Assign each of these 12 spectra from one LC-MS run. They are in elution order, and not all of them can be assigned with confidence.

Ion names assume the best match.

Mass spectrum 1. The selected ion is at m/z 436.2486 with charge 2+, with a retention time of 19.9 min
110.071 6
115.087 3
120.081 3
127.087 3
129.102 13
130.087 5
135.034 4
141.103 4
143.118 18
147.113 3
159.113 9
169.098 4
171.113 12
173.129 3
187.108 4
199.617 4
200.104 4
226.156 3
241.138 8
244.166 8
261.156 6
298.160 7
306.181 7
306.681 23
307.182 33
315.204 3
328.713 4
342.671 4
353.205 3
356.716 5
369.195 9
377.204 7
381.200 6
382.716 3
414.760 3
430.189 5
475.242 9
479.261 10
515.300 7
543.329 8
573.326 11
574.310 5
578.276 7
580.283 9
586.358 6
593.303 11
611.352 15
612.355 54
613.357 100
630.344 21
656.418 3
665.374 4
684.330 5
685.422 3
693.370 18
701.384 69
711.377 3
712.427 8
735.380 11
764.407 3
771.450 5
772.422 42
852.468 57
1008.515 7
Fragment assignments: none made
Candidates, best first: unidentified

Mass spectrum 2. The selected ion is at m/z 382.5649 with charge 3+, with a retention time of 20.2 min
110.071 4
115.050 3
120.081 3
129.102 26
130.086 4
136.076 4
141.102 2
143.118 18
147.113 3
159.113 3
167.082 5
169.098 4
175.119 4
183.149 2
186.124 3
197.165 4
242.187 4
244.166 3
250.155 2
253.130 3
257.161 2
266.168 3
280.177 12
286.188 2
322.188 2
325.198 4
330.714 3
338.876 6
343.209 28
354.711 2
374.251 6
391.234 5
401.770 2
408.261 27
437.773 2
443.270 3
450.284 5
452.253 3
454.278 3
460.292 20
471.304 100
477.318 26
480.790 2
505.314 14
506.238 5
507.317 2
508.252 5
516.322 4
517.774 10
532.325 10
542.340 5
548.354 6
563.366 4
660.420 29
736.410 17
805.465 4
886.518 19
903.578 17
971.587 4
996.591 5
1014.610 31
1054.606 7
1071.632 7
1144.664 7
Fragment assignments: b2-H2O++ = 120.08; y1-H2O = 129.10; y1-NH3 = 130.09; y1 = 147.11; b2 = 257.16; y5++ = 330.71; y4 = 532.33; y5 = 660.42
Candidates, best first: {"KQQTKAWKK": "probable"}
Chemical formula: C52H88N16O13
Theoretical neutral mass: 1144.6717 Da
Backbone bonds with an ion: 4 of 8
Residues the ladder does not order: K1-Q2, Q3-T4, A6-K8

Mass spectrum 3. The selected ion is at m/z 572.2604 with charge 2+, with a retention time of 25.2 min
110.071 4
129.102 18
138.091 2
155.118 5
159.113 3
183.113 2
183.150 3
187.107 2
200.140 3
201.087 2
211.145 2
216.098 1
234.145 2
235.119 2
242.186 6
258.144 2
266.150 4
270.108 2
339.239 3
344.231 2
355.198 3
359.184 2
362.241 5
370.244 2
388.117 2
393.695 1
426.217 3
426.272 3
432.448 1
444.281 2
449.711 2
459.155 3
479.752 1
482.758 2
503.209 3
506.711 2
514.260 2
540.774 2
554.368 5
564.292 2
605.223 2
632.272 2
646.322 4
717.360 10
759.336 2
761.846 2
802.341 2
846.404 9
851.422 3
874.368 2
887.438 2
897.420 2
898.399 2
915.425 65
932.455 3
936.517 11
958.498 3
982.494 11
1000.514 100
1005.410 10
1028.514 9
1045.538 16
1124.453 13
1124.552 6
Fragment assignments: none made
Candidates, best first: no peptide assigned

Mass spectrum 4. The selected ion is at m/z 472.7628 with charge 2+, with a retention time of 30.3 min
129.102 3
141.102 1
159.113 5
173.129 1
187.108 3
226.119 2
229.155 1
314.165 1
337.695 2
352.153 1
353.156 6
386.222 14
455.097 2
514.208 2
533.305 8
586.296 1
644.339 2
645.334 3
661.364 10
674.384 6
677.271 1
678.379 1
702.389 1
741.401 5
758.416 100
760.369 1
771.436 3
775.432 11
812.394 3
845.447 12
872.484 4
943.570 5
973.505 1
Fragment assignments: a2 = 159.11; b2 = 187.11; internal-PQ = 226.12; y5 = 533.31; y6-NH3 = 644.34; y6 = 661.36; y7 = 758.42; y8 = 845.45
Candidates, best first: {"VSPQSRASL": "probable"}
Chemical formula: C39H69N13O14
Theoretical neutral mass: 943.5087 Da
Backbone bonds with an ion: 4 of 8
Residues the ladder does not order: S5-L9

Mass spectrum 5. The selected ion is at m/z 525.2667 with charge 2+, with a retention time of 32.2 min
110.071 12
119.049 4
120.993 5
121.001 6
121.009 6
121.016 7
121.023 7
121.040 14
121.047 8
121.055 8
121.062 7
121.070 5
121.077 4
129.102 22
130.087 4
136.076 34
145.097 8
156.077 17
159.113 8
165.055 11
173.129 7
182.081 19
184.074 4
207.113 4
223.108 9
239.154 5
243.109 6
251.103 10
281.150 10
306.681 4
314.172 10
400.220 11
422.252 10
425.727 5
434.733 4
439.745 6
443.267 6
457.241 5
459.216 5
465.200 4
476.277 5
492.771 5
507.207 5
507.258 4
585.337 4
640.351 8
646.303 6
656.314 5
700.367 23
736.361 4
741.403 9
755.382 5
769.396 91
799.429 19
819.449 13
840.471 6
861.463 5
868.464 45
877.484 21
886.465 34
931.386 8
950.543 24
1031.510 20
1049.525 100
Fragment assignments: imm H = 110.07; imm Y = 136.08; y1 = 156.08; a2 = 223.11; y2 = 243.11; b2 = 251.10; y7++ = 400.22; y8-H2O++ = 434.73; y4 = 457.24; b4 = 465.20; y5 = 585.34; y6 = 700.37; y7 = 799.43; y8 = 886.47; p = 1049.53
Candidates, best first: {"YSVDKTLSH": "secure"}
Chemical formula: C46H72N12O16
Theoretical neutral mass: 1048.5189 Da
Backbone bonds with an ion: 7 of 8
Residues the ladder does not order: T6-L7

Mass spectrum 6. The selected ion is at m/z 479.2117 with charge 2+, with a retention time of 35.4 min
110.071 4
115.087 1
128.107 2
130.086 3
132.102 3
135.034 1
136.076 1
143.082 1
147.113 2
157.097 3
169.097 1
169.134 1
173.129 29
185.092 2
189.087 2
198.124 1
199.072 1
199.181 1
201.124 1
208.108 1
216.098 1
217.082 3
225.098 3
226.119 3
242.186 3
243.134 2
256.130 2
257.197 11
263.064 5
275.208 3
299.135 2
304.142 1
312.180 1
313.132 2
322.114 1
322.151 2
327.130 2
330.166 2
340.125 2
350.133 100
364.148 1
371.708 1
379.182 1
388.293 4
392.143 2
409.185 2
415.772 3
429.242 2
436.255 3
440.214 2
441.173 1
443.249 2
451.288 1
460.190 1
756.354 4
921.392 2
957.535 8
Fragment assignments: none made
Candidates, best first: no peptide assigned

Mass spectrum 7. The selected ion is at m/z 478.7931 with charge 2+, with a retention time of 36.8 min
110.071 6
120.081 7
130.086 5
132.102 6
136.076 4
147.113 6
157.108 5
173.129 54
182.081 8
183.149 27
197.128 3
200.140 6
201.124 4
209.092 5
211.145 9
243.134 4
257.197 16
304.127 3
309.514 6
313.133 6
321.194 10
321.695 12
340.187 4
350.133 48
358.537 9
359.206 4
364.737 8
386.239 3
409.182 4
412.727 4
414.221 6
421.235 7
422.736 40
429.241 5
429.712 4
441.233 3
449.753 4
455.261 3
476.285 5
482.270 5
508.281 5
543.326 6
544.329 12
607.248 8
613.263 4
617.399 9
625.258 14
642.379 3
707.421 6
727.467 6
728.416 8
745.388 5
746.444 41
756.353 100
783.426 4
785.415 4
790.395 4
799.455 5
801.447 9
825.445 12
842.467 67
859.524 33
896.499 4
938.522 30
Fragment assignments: y1-NH3 = 130.09; y1 = 147.11; a2 = 183.15; b2 = 211.15; y2-H2O = 257.20; b3 = 340.19; y3-NH3 = 386.24; b4 = 441.23; y5 = 617.40; y6 = 746.44; y7 = 859.52
Candidates, best first: {"PLETIQKK": "probable"}
Chemical formula: C43H77N11O13
Theoretical neutral mass: 955.5702 Da
Backbone bonds with an ion: 5 of 7
Residues the ladder does not order: I5-K7

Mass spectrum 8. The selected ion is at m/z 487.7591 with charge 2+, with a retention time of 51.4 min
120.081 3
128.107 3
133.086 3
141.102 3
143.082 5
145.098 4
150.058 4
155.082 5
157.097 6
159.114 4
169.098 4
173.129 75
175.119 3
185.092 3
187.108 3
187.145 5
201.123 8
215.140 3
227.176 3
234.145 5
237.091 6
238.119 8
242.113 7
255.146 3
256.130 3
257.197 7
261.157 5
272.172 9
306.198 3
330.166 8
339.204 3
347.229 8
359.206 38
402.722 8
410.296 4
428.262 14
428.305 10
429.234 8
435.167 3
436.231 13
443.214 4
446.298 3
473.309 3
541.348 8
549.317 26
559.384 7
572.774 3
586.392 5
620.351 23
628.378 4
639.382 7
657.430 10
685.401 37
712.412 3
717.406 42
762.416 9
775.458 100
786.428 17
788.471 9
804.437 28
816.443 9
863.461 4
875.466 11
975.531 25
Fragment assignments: y1 = 175.12; y2-NH3 = 255.15; y2 = 272.17; y4 = 428.26; y5 = 541.35; y6 = 628.38; y7 = 685.40; y8 = 816.44
Candidates, best first: {"ASMGSIGVPR": "probable"}
Chemical formula: C40H71N13O13S
Theoretical neutral mass: 973.5015 Da
Backbone bonds with an ion: 7 of 9
Residues the ladder does not order: A1-S2, G7-V8

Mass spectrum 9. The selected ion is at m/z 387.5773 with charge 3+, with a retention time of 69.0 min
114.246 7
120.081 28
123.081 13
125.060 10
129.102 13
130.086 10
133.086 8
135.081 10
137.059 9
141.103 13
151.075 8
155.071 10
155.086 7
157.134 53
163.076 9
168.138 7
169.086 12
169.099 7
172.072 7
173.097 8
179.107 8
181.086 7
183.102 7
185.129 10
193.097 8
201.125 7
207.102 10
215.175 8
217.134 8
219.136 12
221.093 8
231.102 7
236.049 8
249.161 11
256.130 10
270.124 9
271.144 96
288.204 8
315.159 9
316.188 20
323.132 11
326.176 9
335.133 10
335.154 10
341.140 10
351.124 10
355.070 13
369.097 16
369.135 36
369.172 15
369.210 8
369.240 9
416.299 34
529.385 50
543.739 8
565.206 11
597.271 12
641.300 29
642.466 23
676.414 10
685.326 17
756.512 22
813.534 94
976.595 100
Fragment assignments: y1-H2O = 129.10; y1-NH3 = 130.09; a2 = 157.13; b2 = 185.13; y3 = 416.30; y4 = 529.39; y5 = 642.47; y6 = 756.51; y7 = 813.53; y8 = 976.60
Candidates, best first: {"ALYGNLILRK": "secure"}
Chemical formula: C54H93N15O13
Theoretical neutral mass: 1159.7077 Da
Backbone bonds with an ion: 6 of 9
Residues the ladder does not order: A1-L2, L8-K10

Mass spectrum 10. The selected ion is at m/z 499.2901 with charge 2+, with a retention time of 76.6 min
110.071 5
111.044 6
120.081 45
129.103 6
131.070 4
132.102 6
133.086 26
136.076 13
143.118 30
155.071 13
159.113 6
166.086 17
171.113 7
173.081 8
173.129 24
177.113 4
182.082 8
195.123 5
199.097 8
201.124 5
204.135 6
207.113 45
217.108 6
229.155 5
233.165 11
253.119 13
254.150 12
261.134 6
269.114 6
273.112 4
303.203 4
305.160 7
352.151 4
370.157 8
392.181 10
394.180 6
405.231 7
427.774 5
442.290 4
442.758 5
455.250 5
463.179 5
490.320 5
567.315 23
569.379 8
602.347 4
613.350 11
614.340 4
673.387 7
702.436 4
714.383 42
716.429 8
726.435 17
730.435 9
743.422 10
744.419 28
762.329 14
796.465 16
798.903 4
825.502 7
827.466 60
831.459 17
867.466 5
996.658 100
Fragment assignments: imm F = 120.08; y1-H2O = 129.10; imm Y = 136.08; a2 = 143.12; b2 = 171.11; y2 = 204.14; y3 = 303.20; y7-H2O++ = 405.23; y5 = 567.32; y6 = 714.38; y7 = 827.47
Candidates, best first: {"AVLFTYVGK": "probable"}
Chemical formula: C49H76N10O12
Theoretical neutral mass: 996.5644 Da
Backbone bonds with an ion: 5 of 8
Residues the ladder does not order: A1-V2, T5-Y6, G8-K9

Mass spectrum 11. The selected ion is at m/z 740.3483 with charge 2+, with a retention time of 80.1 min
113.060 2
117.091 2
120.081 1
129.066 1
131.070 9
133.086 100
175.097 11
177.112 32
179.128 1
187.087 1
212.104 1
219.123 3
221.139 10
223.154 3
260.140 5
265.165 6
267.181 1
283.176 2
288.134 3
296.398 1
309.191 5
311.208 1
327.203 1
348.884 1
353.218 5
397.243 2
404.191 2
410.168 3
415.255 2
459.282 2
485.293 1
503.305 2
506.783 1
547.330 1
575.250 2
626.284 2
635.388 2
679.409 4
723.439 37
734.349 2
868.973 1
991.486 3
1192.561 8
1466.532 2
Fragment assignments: none made
Candidates, best first: no reliable match

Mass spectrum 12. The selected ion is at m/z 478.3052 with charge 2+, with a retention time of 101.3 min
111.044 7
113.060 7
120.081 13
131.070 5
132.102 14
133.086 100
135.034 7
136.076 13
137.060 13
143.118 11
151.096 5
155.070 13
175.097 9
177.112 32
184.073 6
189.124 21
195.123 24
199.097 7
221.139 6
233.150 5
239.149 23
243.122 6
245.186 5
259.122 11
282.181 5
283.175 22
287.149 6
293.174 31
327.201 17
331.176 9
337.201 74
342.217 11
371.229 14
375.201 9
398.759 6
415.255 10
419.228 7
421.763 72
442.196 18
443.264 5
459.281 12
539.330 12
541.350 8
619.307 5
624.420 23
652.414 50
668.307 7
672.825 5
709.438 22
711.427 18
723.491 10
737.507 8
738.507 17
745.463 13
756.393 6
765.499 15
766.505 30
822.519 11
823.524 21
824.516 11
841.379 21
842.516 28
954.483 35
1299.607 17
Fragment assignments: y1 = 132.10; y2 = 245.19; y8++ = 421.76; b7 = 711.43; y7 = 745.46; y8 = 842.52
Candidates, best first: {"IPMKLAGLL": "favoured", "LPKM(ox)KPLL": "outside chance"}
Different peptides fit this precursor.

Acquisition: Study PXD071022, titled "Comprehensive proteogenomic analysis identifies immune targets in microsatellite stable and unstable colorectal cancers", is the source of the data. Taxon: Homo sapiens. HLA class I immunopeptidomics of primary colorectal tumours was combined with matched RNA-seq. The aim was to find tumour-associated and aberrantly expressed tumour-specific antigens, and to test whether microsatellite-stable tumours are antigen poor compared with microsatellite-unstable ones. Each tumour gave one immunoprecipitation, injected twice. These peptides were analyzed without prior protease digestion. Which instrument? Orbitrap Ascend.